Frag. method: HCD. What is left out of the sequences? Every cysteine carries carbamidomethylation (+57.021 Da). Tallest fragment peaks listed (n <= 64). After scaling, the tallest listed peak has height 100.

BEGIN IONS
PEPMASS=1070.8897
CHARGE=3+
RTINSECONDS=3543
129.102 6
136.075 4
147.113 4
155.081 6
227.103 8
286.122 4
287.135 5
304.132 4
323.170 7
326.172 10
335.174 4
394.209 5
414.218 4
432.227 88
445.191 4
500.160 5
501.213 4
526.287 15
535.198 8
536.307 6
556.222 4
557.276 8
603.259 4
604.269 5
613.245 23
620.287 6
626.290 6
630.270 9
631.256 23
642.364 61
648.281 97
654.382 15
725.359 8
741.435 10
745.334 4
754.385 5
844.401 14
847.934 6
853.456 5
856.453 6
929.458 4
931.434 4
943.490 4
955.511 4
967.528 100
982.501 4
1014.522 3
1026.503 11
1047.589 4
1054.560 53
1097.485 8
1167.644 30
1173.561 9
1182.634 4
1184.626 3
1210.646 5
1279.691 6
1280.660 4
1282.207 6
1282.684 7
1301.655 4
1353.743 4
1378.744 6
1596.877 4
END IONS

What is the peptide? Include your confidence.
(+42.01)-GQFCLPVSLEKPPQAYSVLSPEVPLPGMK
Conf.: 99%

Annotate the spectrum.
y1-H2O (129.102), immonium Y (136.075), y1 (147.113), int. PG (155.081), int. PE (227.103), int. PGM (286.122), int. PPQ (323.170), int. PEV (326.172), y3 (335.174), int. PPQA (394.209), y4-H2O (414.218), y4 (432.227), int. PVSLE (526.287), b4 (535.198), int. PEVPL (536.307), a5 (620.287), b5-H2O (630.270), b5-NH3 (631.256), y6 (642.364), b5 (648.281), int. PVSLEK (654.382), y7 (741.435), b6 (745.334), b7 (844.401), b15++ (847.934), y8-NH3 (853.456), b16++ (929.458), b8 (931.434), y18++ (955.511), y9 (967.528), b9-H2O (1026.503), y10 (1054.560), y11 (1167.644), b10 (1173.561), b11 (1301.655), y13 (1353.743)

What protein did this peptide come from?
Dedicator of cytokinesis protein 7 (DOCK7, Q96N67), residues 683 to 711.

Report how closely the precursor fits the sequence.
Since the calculated m/z is 1070.8908, the error works out to -1.0 ppm.

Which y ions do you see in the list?
y1, y3, y4, y6, y7, y9, y10, y11, y13 and y18.

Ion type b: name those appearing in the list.
b4, b5, b6, b7, b8, b10, b11, b15 and b16.